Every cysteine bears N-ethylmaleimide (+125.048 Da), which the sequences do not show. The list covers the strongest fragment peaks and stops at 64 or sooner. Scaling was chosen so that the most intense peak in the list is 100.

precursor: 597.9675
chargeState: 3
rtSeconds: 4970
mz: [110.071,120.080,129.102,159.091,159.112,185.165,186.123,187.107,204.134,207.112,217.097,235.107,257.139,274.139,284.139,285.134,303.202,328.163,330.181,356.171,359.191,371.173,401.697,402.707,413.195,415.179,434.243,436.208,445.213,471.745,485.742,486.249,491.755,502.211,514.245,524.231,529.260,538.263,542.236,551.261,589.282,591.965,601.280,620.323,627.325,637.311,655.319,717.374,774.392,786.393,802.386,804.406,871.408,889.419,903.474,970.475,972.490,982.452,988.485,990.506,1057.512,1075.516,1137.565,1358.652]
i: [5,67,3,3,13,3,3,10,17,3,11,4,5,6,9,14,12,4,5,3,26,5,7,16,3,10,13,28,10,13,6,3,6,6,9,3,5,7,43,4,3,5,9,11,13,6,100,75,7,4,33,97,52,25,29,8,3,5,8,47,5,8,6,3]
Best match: HFAGELFSVSPWMVGK 0.99
Mods: none
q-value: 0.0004
Order taken from the database: H1-F2, G15-K16
Ions assigned: 204.13 is y2, 303.20 is y3, 434.24 is y4, 620.32 is y5, 717.37 is y6, 359.19 is y6++, 804.41 is y7, 402.71 is y7++, 903.47 is y8, 990.51 is y9, 1137.57 is y10, 285.13 is b2, 356.17 is b3, 413.20 is b4, 542.24 is b5, 655.32 is b6, 328.16 is b6++, 802.39 is b7, 401.70 is b7++, 889.42 is b8, 445.21 is b8++, 988.49 is b9, 1075.52 is b10, 538.26 is b10++, 1358.65 is b12, 129.10 is y1-H2O, 186.12 is y2-H2O, 187.11 is y2-NH3, 786.39 is y7-H2O, 972.49 is y9-H2O, 637.31 is b6-H2O, 871.41 is b8-H2O, 436.21 is b8-H2O++, 970.48 is b9-H2O, 485.74 is b9-H2O++, 1057.51 is b10-H2O, 529.26 is b10-H2O++, 257.14 is a2, 627.33 is a6, 774.39 is a7, 591.97 is parent-H2O+++, 207.11 is internal FS-CO, 217.10 is internal FS-H2O, 235.11 is internal FS, 274.14 is internal SVS, 284.14 is internal PW, 371.17 is internal SPW, 415.18 is internal PWM, 502.21 is internal SPWM, 514.25 is internal PWMV, 110.07 is immonium H, 120.08 is immonium F, 159.09 is immonium W

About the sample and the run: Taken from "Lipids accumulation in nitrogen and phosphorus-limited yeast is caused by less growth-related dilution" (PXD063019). The study's record names Yarrowia lipolytica and Rhodotorula toruloides. Sample details: strain: IFO0880; material: cells; method: label-free data-dependent acquisition, Orbitrap Fusion Lumos. The proteins underwent trypsin digestion. Method used for fragmentation: HCD.